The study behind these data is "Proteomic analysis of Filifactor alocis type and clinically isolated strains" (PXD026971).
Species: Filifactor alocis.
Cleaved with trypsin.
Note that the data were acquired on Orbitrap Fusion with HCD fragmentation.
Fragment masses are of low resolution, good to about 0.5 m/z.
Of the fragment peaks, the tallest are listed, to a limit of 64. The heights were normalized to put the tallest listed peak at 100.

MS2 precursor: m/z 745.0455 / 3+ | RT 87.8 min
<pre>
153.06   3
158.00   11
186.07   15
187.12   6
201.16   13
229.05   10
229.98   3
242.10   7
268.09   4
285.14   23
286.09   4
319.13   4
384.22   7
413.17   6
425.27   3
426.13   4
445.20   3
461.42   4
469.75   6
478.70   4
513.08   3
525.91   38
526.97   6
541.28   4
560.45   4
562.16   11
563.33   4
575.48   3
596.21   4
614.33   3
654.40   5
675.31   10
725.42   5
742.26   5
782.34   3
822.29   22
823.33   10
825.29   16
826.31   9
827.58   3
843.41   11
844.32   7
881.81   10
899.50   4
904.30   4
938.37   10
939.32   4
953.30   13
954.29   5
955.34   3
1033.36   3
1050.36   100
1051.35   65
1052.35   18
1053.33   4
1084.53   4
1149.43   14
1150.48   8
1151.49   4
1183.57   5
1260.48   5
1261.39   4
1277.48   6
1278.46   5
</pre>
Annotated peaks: [(319.13, "y3 +GDK"), (562.16, "y5 +NE"), (675.31, "y6 +I"), (822.29, "y7 +F"), (953.30, "y8 +M"), (1050.36, "y9 +P"), (525.91, "y9++"), (1149.43, "y10 +V"), (575.48, "y10++"), (1277.48, "y11 +Q"), (186.07, "b2 +NA"), (285.14, "b3 +V"), (384.22, "b4 +V"), (513.08, "b5 +E"), (614.33, "b6 +T"), (742.26, "b8 +GA"), (843.41, "b9 +T"), (478.70, "b10++ +I"), (1084.53, "b11 +Q"), (1183.57, "b12 +V"), (268.09, "b3-NH3"), (596.21, "b6-H2O"), (825.29, "b9-H2O"), (938.37, "b10-H2O"), (469.75, "b10-H2O++"), (158.00, "a2"), (563.33, "y5 isotope"), (823.33, "y7 isotope"), (844.32, "b9 isotope"), (939.32, "b10-H2O isotope"), (954.29, "y8 isotope"), (1051.35, "y9 isotope"), (1150.48, "y10 isotope"), (1278.46, "y11 isotope")]
Call: NAVVETGATIQVPMFINEGDK - 0.99
Molecular formula: C97H157N25O33S
Precursor mass error: +2.3 ppm
Bonds covered: 15 of 20
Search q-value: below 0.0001
Observed mass: 2232.115 Da
Stretches of unproven order: N1-A2, G7-A8, N17-E18, G19-K21